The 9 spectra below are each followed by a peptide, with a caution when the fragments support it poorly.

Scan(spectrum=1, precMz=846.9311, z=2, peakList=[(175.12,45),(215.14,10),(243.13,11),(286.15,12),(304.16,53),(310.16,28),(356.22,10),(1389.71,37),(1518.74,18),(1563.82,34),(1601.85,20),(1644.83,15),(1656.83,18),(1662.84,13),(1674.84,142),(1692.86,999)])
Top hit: unknown

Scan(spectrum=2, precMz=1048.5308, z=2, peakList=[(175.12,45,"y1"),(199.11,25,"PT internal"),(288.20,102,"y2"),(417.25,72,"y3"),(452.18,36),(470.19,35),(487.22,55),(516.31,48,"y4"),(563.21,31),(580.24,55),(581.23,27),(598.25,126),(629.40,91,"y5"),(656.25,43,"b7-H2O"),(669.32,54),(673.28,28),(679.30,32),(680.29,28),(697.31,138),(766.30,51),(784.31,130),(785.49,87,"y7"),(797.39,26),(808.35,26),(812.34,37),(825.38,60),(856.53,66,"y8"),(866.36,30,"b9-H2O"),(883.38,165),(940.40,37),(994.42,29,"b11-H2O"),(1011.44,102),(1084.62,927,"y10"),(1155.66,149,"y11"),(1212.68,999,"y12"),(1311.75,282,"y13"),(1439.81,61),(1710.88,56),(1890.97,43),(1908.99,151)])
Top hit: ADPTDSSQ(-nh3)VGAPMAGVLVELR, toss-up, 45%

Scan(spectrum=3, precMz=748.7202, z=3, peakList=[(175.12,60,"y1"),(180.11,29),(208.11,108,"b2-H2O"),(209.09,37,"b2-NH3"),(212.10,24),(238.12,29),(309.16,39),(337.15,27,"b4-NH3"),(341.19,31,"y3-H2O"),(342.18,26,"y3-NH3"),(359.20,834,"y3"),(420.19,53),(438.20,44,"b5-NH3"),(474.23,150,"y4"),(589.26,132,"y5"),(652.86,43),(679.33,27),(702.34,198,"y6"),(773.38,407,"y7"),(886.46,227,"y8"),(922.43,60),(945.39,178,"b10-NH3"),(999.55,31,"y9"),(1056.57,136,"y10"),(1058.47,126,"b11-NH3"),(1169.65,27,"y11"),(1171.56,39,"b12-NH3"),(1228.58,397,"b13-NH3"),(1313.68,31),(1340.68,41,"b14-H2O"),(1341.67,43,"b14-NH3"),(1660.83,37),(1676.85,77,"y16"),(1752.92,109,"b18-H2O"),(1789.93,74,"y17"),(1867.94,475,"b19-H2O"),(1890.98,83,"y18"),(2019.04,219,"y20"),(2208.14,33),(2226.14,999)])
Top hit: QPGATLEAGDILGILALDDPSR with a sodium ion in place of a proton (+21.982 Da) (unlocalised), very likely, 90%
Source protein: Biotin carboxylase (SMACR_09567, A0A8S8ZG96)
Location: 745-766

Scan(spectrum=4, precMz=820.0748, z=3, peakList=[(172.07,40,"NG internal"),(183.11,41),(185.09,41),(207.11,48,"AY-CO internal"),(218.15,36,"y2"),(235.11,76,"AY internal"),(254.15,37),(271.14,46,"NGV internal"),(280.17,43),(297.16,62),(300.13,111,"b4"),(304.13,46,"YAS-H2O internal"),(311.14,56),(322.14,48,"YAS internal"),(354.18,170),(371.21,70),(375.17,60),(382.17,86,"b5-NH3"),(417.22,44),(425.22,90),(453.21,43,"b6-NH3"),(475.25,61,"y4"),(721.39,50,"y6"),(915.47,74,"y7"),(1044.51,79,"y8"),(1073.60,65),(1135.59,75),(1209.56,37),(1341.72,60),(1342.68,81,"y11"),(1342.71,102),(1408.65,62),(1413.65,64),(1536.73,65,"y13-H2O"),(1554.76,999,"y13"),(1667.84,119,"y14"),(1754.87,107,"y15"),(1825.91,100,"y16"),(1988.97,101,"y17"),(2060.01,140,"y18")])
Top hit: GANGVAYASLPDNAIEH(cam)FVEQAK, very likely, 90%
Elemental formula: C108H164N30O36
Source protein: Pyruvate carboxylase (SMACR_05967, A0A8S8ZUM7)
Location: 618-640
Stretches of unproven order: G1-G4, P11-D12, N13-I15, F18-V19, E20-Q21, A22-K23

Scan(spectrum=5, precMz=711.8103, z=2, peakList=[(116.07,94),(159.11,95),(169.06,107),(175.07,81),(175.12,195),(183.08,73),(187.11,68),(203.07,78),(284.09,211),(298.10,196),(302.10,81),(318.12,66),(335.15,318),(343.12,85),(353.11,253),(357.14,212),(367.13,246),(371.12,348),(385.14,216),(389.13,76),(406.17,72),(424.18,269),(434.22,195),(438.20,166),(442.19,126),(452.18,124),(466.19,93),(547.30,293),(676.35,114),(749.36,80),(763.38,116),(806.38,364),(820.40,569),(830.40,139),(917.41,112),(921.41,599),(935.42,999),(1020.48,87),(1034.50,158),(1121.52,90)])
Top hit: unidentified

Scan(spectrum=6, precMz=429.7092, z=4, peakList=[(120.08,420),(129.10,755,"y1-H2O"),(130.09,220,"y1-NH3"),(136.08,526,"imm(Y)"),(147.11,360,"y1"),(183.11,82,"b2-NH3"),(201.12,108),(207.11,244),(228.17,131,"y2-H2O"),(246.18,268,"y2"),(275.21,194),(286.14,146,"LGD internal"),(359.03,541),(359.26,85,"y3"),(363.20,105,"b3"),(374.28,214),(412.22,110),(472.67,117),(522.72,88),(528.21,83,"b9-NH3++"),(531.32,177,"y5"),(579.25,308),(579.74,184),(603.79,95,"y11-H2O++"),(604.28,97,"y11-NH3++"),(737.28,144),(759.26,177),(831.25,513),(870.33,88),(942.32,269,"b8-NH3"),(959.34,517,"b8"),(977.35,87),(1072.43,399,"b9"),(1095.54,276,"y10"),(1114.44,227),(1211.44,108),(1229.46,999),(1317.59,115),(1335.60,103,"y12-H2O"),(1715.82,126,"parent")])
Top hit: KAYEEANDLLGDIVK with a calcium ion in place of two protons (+37.947 Da) (unlocalised), very likely, 90%
Source protein: Pyruvate carboxylase (SMACR_05967, A0A8S8ZUM7)
Location: 862-876

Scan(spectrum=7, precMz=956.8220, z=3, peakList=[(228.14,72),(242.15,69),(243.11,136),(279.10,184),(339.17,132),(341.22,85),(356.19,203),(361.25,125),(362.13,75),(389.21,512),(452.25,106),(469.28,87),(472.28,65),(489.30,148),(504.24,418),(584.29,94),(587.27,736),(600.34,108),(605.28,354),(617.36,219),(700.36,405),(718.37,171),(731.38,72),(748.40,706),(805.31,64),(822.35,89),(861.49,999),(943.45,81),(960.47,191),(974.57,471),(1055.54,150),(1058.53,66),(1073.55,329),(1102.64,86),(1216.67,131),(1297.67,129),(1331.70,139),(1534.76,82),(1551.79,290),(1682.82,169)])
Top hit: no peptide assigned

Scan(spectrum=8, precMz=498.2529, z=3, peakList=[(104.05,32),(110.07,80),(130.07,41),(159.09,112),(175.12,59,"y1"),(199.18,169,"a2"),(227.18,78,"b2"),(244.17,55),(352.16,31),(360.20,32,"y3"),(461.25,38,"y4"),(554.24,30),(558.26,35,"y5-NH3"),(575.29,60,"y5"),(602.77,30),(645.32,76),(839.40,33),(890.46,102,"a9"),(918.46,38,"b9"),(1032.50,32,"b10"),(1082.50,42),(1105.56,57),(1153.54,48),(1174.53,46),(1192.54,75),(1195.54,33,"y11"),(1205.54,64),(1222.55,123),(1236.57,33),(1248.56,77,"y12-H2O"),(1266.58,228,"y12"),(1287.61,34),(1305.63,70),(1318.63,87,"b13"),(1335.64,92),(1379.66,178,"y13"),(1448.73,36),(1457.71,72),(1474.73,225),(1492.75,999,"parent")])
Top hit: LLAVGPLSENTGQR plus a calcium ion in place of two protons (+37.947 Da), site not determined, very likely, 90%
Source protein: Pyruvate carboxylase (SMACR_05967, A0A8S8ZUM7)
Location: 1031-1044

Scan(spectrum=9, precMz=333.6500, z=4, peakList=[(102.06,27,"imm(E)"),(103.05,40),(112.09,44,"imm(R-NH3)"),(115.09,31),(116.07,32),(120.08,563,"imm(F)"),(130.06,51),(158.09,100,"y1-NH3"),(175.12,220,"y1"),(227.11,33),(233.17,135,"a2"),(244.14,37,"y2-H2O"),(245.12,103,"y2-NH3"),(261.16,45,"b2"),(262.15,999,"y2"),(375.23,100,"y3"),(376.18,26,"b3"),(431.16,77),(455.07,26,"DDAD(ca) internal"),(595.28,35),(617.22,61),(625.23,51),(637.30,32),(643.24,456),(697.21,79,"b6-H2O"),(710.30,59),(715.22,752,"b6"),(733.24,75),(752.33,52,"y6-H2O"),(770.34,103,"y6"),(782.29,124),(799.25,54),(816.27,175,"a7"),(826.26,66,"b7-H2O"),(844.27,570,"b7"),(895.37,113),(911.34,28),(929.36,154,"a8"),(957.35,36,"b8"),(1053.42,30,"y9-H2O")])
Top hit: FLDDADELLSR and a calcium ion in place of two protons (+37.947 Da), position not fixed by the fragments, very likely, 90%
Source protein: Biotin carboxylase (SMACR_09567, A0A8S8ZG96)
Location: 1190-1200

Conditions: Sample species: Sordaria macrospora. The sample was digested using trypsin. Instrument = Q Exactive HF. The software merged each recognised isotope cluster into one peak at charge 1.